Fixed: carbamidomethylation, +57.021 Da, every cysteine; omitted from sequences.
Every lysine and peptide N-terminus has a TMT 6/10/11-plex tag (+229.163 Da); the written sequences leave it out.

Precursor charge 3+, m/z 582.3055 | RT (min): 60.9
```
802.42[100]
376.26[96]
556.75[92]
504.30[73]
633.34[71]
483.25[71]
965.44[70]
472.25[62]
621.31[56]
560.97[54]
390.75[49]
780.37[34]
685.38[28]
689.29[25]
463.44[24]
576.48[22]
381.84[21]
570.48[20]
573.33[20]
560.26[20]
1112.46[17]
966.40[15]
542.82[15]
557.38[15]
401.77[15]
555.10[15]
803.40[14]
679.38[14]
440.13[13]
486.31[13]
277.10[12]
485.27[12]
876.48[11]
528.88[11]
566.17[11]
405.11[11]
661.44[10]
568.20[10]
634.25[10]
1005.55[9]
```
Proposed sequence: MAQELYM[+15.9949]EQK
Reliability: 99%
Also possible: none
Molecular formula: C70[13C]8H127N15[15N]2O23S2
Calculated mass: 1743.8941 Da
Precursor error: +0.3 ppm
Matched intensity: 78%
Backbone bonds with an ion: 7 of 9
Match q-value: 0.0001
Measured neutral mass: 1743.895 Da
Order not shown by the fragments: M1-Q3
Interpreted peaks: 802.42 b5, 376.26 y1, 556.75 b7++, 504.30 y2, 633.34 y3, 483.25 b6++, 965.44 b6, 472.25 y5++, 621.31 b8++, 390.75 y4++, 780.37 y4, 685.38 b9++, 689.29 b4, 463.44 y5-H2O++, 576.48 p-H2O+++, 560.26 b3, 1112.46 b7, 966.40 b6 M+1, 401.77 b5++, 803.40 b5 M+1, 486.31 y2-H2O, 528.88 y6++, 634.25 y3 M+1

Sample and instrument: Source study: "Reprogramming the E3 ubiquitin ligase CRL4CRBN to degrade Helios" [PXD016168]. Sample species: Homo sapiens. Proteins were subjected to digestion with trypsin. Precursors were fragmented using CID; instrument: Orbitrap Fusion Lumos. Fragments were measured at unit resolution, so match them within 0.5 m/z.